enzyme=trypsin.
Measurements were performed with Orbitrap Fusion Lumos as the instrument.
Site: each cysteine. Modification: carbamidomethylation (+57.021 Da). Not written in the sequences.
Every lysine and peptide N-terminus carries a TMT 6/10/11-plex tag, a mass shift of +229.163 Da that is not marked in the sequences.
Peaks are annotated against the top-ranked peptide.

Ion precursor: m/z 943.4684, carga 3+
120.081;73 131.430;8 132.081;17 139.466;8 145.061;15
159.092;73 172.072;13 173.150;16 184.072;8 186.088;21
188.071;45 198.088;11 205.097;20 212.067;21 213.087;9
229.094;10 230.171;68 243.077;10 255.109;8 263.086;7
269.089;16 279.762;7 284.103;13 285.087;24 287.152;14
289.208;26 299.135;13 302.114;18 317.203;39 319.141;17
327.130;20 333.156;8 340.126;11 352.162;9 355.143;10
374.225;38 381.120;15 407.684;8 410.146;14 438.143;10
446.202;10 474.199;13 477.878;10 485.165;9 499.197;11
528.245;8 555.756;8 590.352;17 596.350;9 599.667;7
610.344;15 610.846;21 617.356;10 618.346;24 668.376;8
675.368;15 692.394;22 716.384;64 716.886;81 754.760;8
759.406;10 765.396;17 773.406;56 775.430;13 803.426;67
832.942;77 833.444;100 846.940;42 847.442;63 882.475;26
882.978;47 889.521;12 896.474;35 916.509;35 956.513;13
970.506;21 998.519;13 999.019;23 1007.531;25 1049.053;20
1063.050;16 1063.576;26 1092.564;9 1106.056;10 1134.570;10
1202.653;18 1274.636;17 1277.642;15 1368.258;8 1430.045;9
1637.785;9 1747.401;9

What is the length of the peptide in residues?
Residue count: 24.

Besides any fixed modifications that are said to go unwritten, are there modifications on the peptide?
Negative.

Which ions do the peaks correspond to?
b11(2+) 13C 716.886
Imm-F 120.081
Imm-W 159.092
whole tag 230.171
b6 803.426
b11(2+) 716.384
b13(2+) 13C 847.442
b12(2+) 773.406
b13(2+) 846.940
b1 317.203
b2 374.225
b7 916.509
b14(2+) 896.474
a1 289.208
b8 1063.576
b4 618.346
b16(2+) 13C 999.019
int GAG 186.088
b9(2+) 13C 610.846
int PDN 327.130
y1 205.097
b9-NH3 1202.653
y2-NH3 302.114
a4 590.352
y2 319.141
b9(2+) 610.344
b5 675.368
a6 775.430
b16(2+) 998.519
int PDNF 474.199
b18(2+) 1106.056
b19(2+) 1134.570
int FGQ 333.156

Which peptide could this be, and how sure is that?
1) SGPFGQIFRPDNFVFGQSGAGNNW (prob. 0.99)

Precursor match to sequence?
Calc. m/z 943.4629, error +5.8 ppm.

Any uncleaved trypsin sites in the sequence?
Count: 0.

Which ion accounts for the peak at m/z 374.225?
m/z 374.225 is b2: the first 2 residues (SG), charge 1+.